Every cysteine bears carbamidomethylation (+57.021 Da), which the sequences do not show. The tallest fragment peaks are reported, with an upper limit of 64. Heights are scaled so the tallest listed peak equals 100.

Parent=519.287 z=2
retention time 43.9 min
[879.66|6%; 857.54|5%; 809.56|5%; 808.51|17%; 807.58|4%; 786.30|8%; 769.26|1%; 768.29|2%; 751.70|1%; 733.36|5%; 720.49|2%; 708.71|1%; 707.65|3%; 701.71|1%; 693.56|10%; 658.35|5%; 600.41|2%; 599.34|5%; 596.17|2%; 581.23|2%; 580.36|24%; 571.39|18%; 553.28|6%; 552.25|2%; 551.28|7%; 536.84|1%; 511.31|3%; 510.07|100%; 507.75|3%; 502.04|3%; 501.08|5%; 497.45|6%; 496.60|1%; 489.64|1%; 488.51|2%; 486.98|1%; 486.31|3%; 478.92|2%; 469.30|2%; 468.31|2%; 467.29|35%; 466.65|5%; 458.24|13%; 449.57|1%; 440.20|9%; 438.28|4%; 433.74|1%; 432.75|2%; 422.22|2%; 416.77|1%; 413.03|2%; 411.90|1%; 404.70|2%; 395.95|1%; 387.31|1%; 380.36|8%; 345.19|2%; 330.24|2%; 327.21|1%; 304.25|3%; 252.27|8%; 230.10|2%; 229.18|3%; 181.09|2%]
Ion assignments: {"252.27": "y2 +AR[+6.0201]", "380.36": "y3 +Q", "467.29": "y4 +S", "580.36": "y5 +I", "693.56": "y6 +L", "808.51": "y7 +D", "879.66": "y8 +A", "458.24": "b5", "571.39": "b6 +I", "658.35": "b7 +S", "786.30": "b8 +Q", "857.54": "b9 +A", "553.28": "b6-H2O", "440.20": "b5-H2O or y8^2", "510.07": "prec-H2O^2", "468.31": "y4+i", "581.23": "y5+i", "809.56": "y7+i"}
Candidates, best first:
#1 SAADLISQAR[+6.0201] (0.99)
Chemical formula: C36[13C]6H74N14O16
Matched intensity: 72%
From protein: Dihydropyrimidinase-related protein 3 (Dpysl3, Q62188)
Location: 259-268
Organism: Mus musculus
Observed mass: 1036.559 Da
Residues whose order the peaks leave open: S1-A2

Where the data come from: The sample originates from Mus musculus. Conditions of this sample: strain: TtT/GF; material: cultured cells; silac mix: vehicle (light) and TGFβ (heavy); fraction: fraction 11. Enzyme used for proteolysis: trypsin. Spectra were acquired on LTQ Orbitrap. Expect fragment mass errors of up to 0.5 m/z.